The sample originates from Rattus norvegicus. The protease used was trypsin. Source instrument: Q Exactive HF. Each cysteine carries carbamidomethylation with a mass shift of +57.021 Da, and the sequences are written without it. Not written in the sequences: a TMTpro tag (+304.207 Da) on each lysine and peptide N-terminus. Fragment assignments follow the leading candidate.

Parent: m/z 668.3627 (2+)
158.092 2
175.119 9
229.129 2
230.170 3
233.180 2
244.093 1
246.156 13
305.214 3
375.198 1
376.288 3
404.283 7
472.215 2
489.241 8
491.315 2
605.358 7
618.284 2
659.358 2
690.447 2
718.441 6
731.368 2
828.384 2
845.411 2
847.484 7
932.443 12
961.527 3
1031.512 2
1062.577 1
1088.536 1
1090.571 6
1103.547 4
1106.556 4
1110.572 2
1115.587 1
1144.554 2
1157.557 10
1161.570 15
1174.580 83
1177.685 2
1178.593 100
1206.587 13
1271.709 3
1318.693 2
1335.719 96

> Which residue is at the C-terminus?
Arginine, R.

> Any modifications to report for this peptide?
No modifications to list.

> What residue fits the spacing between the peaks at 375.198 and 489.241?
Difference 114.043, in line with asparagine (N) (residue mass 114.043).

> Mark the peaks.
175.119 [y1 +R] | 246.156 [y2 +A] | 375.198 [y3 +E] | 489.241 [y4 +N] | 618.284 [y5 +E] | 731.368 [y6 +L] | 845.411 [y7 +N] | 932.443 [y8 +S] | 404.283 [b1 +V] | 491.315 [b2 +S] | 605.358 [b3 +N] | 718.441 [b4 +L] | 847.484 [b5 +E] | 961.527 [b6 +N] | 1090.571 [b7 +E] | 158.092 [y1-NH3] | 229.129 [y2-NH3] | 472.215 [y4-NH3] | 828.384 [y7-NH3] | 376.288 [a1] | 690.447 [a4] | 1062.577 [a7] | 659.358 [precursor-H2O++] | 1335.719 [precursor] | 305.214 [cleaved tag]

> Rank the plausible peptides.
VSNLENEAR [0.99]

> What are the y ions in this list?
y1, y2, y3, y4, y5, y6, y7 and y8.

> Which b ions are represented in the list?
b1, b2, b3, b4, b5, b6 and b7.

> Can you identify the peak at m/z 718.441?
m/z 718.441 is assigned as b4, that is, the first 4 residues (VSNL), charge 1+.